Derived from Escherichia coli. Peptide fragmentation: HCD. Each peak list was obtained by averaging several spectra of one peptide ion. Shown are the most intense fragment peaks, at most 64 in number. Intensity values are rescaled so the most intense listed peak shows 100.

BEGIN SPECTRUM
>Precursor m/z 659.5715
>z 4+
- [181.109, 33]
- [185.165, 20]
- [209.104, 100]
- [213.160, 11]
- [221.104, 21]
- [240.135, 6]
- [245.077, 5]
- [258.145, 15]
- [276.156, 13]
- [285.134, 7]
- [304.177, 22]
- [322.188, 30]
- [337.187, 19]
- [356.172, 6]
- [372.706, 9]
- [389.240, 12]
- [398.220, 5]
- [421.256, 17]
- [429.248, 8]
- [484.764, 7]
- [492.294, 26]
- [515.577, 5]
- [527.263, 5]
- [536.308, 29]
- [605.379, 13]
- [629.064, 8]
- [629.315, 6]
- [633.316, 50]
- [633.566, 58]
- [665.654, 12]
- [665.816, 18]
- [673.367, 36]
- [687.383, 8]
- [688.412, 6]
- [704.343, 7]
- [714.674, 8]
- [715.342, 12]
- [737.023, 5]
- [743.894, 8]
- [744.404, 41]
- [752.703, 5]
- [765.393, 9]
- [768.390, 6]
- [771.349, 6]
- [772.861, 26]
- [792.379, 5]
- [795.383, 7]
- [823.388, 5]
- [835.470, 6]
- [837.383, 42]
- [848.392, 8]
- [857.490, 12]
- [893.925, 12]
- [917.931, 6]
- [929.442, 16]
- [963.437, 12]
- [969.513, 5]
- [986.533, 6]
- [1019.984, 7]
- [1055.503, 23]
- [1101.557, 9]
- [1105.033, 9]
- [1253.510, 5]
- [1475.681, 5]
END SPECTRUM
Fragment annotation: y2 +EK at 276.156; y3 +I at 389.240; y4 +F at 536.308; y5 +H at 673.367; y5^2+ at 337.187; y6 +A at 744.404; y6^2+ at 372.706; y7 +L at 857.490; y7^2+ at 429.248; y8 +E at 986.533; y9 +D at 1101.557; y12 +C[Carbamidomethyl]DV at 1475.681; b2 +HA at 209.104; b3 +I at 322.188; b4 +V at 421.256; b5 +A at 492.294; b6 +I at 605.379; b8 +TE at 835.470; y2-18 at 258.145; y8-17 at 969.513; y8-18^2+ at 484.764; b3-18 at 304.177; b7-18 at 688.412; a2 at 181.109; internal-IV-28 at 185.165; internal-IV at 213.160; internal-DE at 245.077; internal-HF at 285.134; internal-AHF at 356.172; internal-HFI at 398.220; internal-HFIE at 527.263
Candidate: HAIVAITEHM[Carbamidomethyl]C[Carbamidomethyl]DVDELAHFIEK, probability 0.65; HAIVAITEH[Carbamidomethyl]MC[Carbamidomethyl]DVDELAHFIEK, probability 0.30
The doubt is over which residue is modified.
Source protein: ATP-dependent 6-phosphofructokinase isozyme 1 (pfkA, P0A796)
Protein positions: 216-237
Organism: Escherichia coli